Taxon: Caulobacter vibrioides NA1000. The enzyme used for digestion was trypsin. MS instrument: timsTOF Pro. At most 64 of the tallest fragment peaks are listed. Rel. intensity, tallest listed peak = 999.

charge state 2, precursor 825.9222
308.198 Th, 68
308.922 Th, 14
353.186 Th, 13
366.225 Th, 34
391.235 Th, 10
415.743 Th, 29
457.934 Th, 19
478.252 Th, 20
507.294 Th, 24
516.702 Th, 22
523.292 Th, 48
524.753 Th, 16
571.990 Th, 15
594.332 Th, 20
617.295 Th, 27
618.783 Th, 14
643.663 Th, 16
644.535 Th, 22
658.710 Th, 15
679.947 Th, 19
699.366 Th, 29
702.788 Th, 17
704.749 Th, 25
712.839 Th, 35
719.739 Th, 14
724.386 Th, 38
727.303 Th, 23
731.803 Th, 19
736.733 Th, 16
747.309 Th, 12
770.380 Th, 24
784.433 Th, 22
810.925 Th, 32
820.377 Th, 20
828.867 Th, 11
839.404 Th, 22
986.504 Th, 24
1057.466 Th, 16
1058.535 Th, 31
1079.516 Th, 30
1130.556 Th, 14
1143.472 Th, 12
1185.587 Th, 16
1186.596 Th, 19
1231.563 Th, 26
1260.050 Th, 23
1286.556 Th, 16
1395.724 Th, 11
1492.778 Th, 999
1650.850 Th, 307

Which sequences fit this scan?
  SAPPLGAAFDTPEHIK (95%)

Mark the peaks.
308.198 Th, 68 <internal PPL>
308.922 Th, 14 <n/a>
353.186 Th, 13 <b(4)>
366.225 Th, 34 <n/a>
391.235 Th, 10 <n/a>
415.743 Th, 29 <n/a>
457.934 Th, 19 <n/a>
478.252 Th, 20 <n/a>
507.294 Th, 24 <internal PPLGAA>
516.702 Th, 22 <n/a>
523.292 Th, 48 <b(6)>
524.753 Th, 16 <n/a>
571.990 Th, 15 <n/a>
594.332 Th, 20 <b(7)>
617.295 Th, 27 <n/a>
618.783 Th, 14 <n/a>
643.663 Th, 16 <n/a>
644.535 Th, 22 <n/a>
658.710 Th, 15 <n/a>
679.947 Th, 19 <n/a>
699.366 Th, 29 <n/a>
702.788 Th, 17 <n/a>
704.749 Th, 25 <n/a>
712.839 Th, 35 <n/a>
719.739 Th, 14 <n/a>
724.386 Th, 38 <y(6)>
727.303 Th, 23 <n/a>
731.803 Th, 19 <n/a>
736.733 Th, 16 <n/a>
747.309 Th, 12 <n/a>
770.380 Th, 24 <n/a>
784.433 Th, 22 <n/a>
810.925 Th, 32 <n/a>
820.377 Th, 20 <n/a>
828.867 Th, 11 <n/a>
839.404 Th, 22 <n/a>
986.504 Th, 24 <y(8)>
1057.466 Th, 16 <n/a>
1058.535 Th, 31 <n/a>
1079.516 Th, 30 <n/a>
1130.556 Th, 14 <n/a>
1143.472 Th, 12 <n/a>
1185.587 Th, 16 <y(11)>
1186.596 Th, 19 <y(11) M+1>
1231.563 Th, 26 <n/a>
1260.050 Th, 23 <n/a>
1286.556 Th, 16 <n/a>
1395.724 Th, 11 <y(13)>
1492.778 Th, 999 <y(14)>
1650.850 Th, 307 <precursor>

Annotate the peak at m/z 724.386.
m/z 724.386 is assigned as y(6), that is, the last 6 residues (TPEHIK), charge 1+.

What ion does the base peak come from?
The m/z 1492.778 peak is y(14), meaning the last 14 residues (PPLGAAFDTPEHIK), charge 1+.

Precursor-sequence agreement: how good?
The mass error is -6.9 ppm, as the calculated m/z is 825.9279.

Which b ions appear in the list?
b4, b6 and b7.